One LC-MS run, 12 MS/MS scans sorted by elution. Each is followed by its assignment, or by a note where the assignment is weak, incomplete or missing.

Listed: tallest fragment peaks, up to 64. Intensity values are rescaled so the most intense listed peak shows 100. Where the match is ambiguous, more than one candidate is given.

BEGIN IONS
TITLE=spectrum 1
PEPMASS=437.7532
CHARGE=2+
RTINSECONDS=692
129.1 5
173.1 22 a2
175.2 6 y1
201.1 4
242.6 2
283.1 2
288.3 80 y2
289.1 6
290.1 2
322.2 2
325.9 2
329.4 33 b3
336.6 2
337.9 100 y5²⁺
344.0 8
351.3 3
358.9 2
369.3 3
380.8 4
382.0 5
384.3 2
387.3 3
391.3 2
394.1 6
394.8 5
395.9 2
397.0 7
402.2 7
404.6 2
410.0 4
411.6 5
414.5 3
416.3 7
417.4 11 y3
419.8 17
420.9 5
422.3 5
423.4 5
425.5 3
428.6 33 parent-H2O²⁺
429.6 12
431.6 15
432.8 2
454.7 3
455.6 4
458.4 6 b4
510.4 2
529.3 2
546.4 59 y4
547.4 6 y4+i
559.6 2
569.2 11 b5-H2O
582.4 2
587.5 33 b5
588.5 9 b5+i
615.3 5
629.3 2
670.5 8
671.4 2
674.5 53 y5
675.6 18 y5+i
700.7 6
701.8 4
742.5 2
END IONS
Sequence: SIKEEIR (85%)
Bonds covered: 5 of 6

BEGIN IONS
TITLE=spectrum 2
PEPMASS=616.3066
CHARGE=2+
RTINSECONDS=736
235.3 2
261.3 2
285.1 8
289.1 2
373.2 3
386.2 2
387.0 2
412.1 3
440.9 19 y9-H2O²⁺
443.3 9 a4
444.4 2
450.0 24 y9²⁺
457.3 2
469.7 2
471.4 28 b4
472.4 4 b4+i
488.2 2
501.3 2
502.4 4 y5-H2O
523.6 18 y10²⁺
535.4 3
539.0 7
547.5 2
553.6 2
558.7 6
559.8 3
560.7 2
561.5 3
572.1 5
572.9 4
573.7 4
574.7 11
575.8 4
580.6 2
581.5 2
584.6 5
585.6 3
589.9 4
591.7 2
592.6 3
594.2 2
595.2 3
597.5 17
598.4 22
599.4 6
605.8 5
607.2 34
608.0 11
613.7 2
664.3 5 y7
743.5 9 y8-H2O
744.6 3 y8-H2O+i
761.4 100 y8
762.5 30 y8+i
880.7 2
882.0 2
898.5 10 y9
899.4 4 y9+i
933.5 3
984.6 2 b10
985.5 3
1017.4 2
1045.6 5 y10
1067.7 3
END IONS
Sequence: SVFHPGSNSATK (99%)
Bonds covered: 5 of 11; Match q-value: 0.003

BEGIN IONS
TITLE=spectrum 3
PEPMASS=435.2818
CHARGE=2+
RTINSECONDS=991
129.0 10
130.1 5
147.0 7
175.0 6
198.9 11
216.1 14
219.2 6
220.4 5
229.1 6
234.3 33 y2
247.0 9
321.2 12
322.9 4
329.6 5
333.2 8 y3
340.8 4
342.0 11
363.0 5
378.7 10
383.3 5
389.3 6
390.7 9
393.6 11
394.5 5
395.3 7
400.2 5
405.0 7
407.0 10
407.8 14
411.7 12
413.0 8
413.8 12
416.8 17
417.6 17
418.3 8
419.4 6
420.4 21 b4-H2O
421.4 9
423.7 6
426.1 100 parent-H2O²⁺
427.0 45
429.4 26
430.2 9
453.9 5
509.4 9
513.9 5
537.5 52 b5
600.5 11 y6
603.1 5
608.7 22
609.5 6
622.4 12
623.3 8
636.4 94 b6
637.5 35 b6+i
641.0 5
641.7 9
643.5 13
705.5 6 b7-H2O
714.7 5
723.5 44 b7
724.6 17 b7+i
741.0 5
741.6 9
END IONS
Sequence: RLPAVVSK (95%)
Bonds covered: 4 of 7; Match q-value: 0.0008

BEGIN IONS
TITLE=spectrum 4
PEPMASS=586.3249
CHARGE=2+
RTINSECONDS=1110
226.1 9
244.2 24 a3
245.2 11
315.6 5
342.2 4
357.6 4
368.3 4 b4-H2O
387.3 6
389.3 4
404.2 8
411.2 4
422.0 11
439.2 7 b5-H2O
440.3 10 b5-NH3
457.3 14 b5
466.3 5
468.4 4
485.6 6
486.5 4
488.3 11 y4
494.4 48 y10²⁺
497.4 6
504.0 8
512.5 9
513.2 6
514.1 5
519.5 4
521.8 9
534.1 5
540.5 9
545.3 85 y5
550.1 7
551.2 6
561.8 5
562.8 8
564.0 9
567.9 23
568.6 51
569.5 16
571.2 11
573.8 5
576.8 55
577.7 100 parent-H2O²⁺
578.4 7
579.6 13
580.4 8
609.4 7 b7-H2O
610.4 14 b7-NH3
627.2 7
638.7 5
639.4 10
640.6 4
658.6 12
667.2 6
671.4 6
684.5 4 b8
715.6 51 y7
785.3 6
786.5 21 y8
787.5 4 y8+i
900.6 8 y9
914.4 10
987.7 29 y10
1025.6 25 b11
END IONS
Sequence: AISNAGLGNQVK (99%)
Bonds covered: 7 of 11; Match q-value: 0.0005

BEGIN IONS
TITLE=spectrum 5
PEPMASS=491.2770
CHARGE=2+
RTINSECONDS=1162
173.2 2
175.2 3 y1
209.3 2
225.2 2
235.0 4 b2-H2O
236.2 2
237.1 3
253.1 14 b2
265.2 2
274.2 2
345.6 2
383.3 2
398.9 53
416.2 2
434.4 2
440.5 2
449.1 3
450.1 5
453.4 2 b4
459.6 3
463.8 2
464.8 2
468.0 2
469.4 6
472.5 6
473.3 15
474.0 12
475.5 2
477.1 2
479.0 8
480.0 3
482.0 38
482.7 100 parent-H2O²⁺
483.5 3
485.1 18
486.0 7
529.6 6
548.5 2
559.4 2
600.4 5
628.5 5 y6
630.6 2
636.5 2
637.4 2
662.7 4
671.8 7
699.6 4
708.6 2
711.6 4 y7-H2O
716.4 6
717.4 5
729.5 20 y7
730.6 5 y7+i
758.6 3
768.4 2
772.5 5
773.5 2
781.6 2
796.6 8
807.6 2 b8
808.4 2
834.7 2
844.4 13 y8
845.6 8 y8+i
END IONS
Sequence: HDTVLAAVR (99%)
Bonds covered: 5 of 8; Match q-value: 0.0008

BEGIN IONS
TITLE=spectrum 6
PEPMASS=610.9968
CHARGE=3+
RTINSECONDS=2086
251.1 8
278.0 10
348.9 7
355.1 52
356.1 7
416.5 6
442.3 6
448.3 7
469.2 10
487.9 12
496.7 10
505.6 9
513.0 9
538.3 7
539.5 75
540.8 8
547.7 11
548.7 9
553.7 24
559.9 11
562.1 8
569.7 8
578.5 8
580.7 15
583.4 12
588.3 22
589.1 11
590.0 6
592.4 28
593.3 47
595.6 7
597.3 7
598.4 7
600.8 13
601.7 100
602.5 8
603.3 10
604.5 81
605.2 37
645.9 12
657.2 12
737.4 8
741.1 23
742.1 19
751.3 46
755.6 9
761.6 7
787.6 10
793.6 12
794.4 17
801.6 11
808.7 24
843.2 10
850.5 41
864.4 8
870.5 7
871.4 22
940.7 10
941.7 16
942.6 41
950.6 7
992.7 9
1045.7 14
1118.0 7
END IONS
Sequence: unidentified

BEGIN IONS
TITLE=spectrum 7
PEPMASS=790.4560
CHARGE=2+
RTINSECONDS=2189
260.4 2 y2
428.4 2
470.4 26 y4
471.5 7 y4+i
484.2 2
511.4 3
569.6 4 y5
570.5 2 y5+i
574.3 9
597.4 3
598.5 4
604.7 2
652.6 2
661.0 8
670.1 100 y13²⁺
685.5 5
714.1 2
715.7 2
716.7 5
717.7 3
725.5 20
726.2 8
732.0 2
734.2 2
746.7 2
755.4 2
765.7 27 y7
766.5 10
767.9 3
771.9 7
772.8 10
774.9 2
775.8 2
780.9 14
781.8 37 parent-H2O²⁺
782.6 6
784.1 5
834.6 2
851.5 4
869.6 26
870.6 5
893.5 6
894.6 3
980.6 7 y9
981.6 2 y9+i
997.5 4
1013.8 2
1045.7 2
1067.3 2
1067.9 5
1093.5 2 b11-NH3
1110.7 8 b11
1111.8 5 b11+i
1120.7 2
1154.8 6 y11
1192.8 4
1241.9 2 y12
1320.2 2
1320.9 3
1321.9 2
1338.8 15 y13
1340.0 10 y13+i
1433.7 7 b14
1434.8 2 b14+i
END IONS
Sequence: (ac)-AQPSSSSKPVVPLLK (99%)
Bonds covered: 9 of 14; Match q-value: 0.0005

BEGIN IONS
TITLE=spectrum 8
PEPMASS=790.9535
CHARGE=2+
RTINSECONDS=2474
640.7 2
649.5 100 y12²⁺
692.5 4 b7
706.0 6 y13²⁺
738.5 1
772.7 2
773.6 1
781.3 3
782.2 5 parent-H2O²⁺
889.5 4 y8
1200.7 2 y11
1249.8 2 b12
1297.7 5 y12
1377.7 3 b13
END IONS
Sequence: GLLPPTITSQQLQGK (90%)
Bonds covered: 6 of 14; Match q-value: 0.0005

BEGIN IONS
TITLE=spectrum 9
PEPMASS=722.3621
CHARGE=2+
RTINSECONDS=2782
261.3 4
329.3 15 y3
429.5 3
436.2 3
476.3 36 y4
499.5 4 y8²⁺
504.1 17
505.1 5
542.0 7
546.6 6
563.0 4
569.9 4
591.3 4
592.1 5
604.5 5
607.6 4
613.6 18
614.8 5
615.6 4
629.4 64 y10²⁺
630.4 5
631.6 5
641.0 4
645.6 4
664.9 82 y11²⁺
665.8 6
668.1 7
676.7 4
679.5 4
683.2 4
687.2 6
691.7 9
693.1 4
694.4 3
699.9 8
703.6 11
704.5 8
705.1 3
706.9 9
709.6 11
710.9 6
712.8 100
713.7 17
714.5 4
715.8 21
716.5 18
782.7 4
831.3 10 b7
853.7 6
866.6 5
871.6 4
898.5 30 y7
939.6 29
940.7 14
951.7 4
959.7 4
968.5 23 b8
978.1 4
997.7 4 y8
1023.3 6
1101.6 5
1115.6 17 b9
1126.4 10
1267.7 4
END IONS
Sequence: DAPYVWVHFPGR (99%)
Bonds covered: 7 of 11; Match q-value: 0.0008

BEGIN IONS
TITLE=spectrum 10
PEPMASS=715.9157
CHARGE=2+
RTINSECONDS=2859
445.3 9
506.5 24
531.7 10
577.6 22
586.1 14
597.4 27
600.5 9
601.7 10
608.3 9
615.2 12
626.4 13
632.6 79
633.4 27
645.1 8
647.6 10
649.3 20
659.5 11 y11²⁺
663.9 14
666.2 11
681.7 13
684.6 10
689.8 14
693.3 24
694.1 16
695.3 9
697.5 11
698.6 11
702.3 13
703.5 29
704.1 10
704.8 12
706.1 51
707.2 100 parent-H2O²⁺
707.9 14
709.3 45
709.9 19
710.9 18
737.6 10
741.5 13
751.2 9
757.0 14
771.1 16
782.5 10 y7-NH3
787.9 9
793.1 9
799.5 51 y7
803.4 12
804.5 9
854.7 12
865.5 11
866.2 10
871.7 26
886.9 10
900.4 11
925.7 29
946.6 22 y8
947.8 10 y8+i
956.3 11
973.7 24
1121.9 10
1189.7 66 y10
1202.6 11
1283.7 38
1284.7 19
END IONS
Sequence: LKNEFPELLSIK (85%)
Bonds covered: 4 of 11; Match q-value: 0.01

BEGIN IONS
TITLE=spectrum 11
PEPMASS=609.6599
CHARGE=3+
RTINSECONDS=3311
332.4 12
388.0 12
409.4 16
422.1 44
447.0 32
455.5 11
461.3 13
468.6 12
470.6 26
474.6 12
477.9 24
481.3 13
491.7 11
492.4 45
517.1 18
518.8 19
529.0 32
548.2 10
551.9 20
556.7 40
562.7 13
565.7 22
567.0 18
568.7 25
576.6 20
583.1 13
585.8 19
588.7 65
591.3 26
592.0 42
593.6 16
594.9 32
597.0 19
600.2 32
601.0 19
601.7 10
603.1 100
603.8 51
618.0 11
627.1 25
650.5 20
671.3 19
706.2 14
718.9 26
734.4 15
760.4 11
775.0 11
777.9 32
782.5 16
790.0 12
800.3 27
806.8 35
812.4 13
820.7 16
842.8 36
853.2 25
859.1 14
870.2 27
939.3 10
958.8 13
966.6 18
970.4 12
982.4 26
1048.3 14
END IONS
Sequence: no peptide assigned

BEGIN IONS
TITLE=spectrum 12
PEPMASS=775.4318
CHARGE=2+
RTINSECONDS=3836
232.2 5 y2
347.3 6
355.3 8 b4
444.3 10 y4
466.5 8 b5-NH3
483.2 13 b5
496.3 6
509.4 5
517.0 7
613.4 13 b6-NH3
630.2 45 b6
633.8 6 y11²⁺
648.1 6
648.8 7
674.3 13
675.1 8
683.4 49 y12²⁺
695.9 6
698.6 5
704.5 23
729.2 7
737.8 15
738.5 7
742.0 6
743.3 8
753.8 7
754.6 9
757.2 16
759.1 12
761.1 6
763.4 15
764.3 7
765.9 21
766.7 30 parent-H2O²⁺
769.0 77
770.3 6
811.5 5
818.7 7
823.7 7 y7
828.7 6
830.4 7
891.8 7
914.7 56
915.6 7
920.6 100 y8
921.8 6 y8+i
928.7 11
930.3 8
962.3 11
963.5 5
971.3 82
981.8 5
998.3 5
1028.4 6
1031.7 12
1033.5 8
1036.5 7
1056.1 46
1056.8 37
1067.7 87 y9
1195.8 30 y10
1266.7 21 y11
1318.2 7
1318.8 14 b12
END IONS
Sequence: IAVAQFPFMTVLGR (99%)
Bonds covered: 8 of 13; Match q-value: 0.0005

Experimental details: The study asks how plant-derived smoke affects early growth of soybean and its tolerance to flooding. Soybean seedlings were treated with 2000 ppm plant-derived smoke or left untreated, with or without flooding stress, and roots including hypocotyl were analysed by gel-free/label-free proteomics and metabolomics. Sample details: organism: Glycine max. Digestion enzyme: trypsin. The mass spectrometer was LTQ Orbitrap. Low-resolution MS/MS; allow 0.5 m/z on fragment masses.